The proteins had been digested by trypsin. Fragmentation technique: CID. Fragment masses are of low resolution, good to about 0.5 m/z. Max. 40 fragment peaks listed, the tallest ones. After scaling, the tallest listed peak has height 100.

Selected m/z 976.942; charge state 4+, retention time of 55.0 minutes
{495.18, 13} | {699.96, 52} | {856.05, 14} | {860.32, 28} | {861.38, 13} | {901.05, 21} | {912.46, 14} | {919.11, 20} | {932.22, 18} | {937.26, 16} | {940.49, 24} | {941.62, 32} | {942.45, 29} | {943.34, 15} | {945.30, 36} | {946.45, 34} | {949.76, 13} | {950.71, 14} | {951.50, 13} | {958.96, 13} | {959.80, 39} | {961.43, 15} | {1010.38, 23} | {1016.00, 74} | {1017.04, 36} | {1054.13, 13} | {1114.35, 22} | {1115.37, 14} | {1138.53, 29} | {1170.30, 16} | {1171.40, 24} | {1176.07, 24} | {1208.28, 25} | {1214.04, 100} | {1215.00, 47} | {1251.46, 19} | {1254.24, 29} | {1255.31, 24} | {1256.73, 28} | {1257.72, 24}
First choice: HEIDSYDDRFQSADATGQELLDGNHEASEEIREK
Conf.: highly likely
Chemical formula: C162H246N48O65
Theoretical neutral mass: 3903.7420 Da
Bonds covered: 8 of 33
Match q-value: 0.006
Measured neutral mass: 3903.739 Da
Stretches of unproven order: S5-D7, D8-A13, D14-D22, G23-E26, A27-K34
Peak labels:
y8: 961.43
y12 2+: 699.96
y21 2+: 1171.40
y27 3+: 1016.00
y31 3+: 1176.07
y32 3+: 1214.04
y33 3+: 1256.73
b4: 495.18
b7: 860.32
b22 2+: 1254.24
b9-NH3: 1114.35
b7 M+1: 861.38
b9-NH3 M+1: 1115.37